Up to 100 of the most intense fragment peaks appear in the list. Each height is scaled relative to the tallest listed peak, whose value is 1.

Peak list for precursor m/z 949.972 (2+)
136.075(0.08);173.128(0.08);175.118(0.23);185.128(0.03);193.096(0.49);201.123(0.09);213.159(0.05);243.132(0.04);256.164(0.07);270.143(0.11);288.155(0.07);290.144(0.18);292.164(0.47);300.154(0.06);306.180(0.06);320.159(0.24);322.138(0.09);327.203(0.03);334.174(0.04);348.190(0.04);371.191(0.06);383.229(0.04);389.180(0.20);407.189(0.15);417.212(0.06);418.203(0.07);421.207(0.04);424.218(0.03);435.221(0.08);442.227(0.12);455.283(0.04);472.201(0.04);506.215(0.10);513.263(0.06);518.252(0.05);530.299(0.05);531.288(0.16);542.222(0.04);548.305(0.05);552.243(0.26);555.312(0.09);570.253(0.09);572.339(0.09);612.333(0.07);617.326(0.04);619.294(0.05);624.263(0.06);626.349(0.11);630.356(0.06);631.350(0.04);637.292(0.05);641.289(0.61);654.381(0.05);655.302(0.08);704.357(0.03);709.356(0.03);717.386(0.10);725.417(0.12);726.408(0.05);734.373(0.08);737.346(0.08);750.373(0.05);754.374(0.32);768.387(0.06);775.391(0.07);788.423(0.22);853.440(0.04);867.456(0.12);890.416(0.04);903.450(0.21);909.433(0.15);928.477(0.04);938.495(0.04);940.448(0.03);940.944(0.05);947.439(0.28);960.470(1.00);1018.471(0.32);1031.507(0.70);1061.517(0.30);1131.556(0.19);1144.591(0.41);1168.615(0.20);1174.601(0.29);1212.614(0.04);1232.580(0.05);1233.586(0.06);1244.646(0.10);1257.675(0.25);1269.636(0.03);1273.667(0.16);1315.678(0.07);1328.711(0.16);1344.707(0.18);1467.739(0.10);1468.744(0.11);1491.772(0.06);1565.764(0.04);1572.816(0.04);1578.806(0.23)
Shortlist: {"(cam)-YISYALLAGDASVLDDR": 0.70}
Peak labels:
136.075  Y immonium
175.118  y1
193.096  a1
290.144  y2
306.180  a2
334.174  b2
421.207  b3
518.252  y4
617.326  y5
637.292  b5-H2O
655.302  b5
704.357  y6
750.373  b6-H2O
768.387  b6
775.391  y7
890.416  y8
947.439  y9
1018.471  y10
1131.556  y11
1244.646  y12
1315.678  y13
1565.764  y15

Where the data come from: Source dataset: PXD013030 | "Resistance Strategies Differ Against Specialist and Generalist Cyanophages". Recorded for this sample: organism: Synechococcus; treatment: cyanophage infection. Enzyme used for proteolysis: trypsin. These are HCD spectra acquired on Q Exactive.